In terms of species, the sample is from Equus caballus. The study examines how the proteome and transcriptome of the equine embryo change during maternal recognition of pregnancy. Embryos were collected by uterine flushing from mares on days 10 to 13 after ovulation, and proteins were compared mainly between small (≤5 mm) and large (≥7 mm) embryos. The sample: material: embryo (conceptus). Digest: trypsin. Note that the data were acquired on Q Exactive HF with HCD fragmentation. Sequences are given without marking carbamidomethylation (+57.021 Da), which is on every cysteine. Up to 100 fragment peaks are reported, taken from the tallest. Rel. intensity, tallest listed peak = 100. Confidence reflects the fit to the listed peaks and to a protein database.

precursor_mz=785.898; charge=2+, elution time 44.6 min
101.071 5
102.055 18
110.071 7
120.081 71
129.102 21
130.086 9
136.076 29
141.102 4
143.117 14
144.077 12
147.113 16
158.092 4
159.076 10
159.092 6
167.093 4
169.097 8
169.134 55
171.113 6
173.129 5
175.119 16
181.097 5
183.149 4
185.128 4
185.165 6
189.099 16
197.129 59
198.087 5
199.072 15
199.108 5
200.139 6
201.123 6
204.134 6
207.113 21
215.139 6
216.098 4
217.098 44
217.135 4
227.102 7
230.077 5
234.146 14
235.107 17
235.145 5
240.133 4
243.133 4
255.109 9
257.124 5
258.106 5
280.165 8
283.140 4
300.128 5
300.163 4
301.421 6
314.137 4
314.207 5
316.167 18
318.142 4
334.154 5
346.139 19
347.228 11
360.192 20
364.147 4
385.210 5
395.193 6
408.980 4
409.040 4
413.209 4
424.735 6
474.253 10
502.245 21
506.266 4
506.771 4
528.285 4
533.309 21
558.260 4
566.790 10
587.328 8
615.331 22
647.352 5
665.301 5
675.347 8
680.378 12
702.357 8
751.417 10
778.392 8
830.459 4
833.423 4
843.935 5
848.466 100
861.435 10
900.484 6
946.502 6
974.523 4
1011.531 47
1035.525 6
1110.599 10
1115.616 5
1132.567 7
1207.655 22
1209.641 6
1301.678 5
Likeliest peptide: FSEPVYPAFWLSK
Reliability: near certain, 99%
Modifications: none | Matched intensity: 68% | Backbone bonds with an ion: 11 of 12 | Protein match: Tripartite motif containing 16 (TRIM16, A0A3Q2H6T2) | Taxon: Equus caballus
Peak identities:
848.466  y7
120.081  imm F
197.129  internal PV
169.134  internal PV-CO
1011.531  y8
217.098  b2-H2O
136.076  imm Y
1207.655  y10
615.331  internal PAFWL
533.309  y4
129.102  y1-H2O
207.113  a2
502.245  internal PAFW
360.192  internal PVY
346.139  b3-H2O
316.167  internal PAF
102.055  imm E
235.107  b2
147.113  y1
234.146  y2
680.378  y5
347.228  y3
751.417  y6
1110.599  y9
130.086  y1-NH3
169.097  internal PA
675.347  internal PVYPAF
702.357  internal PAFWLS
227.102  internal EP
201.123  internal LS
424.735  y7 2+
159.092  imm W
173.129  internal LS-CO
334.154  internal FW
199.108  internal EP-CO
830.459  y7-H2O
506.771  y8 2+ 13C
506.266  y8 2+
141.102  internal PA-CO
364.147  b3
314.137  internal SEP
528.285  internal PVYPA